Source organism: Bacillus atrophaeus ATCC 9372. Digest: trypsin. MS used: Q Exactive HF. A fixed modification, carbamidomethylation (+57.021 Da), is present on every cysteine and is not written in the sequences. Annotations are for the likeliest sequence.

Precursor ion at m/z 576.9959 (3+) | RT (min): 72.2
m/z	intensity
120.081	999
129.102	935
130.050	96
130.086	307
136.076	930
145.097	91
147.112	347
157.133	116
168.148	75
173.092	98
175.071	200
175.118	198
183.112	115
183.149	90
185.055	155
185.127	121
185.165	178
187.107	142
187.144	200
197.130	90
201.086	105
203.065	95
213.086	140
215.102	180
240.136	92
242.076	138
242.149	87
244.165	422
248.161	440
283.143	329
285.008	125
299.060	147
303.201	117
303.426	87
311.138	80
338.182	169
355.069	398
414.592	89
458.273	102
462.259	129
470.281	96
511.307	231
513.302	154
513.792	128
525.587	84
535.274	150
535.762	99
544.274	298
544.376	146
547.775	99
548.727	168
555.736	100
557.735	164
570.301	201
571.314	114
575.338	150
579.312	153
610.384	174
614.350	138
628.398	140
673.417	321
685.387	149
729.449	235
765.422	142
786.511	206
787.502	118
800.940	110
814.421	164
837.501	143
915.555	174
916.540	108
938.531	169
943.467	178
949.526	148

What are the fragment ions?
147.112 -> y1 | 303.201 -> y3 | 544.376 -> y5 | 673.417 -> y6 | 786.511 -> y7 | 915.555 -> y8 | 458.273 -> y8++ | 765.422 -> y14++ | 800.940 -> y15++ | 513.302 -> b5 | 614.350 -> b6 | 685.387 -> b7 | 814.421 -> b8 | 943.467 -> b9 | 129.102 -> y1-H2O | 130.086 -> y1-NH3 | 513.792 -> y9-H2O++ | 183.112 -> b2-NH3 | 571.314 -> precursor-NH3+++

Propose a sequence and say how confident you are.
KAALETAEEIEKLGVK (almost certain)

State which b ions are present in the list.
b5, b6, b7, b8 and b9.

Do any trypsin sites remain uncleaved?
The chain stayed uncut after K1 and K12, which makes 2.

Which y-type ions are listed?
y1, y3, y5, y6, y7, y8, y14 and y15.

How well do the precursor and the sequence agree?
The error is -0.6 ppm, given a calculated m/z of 576.9962.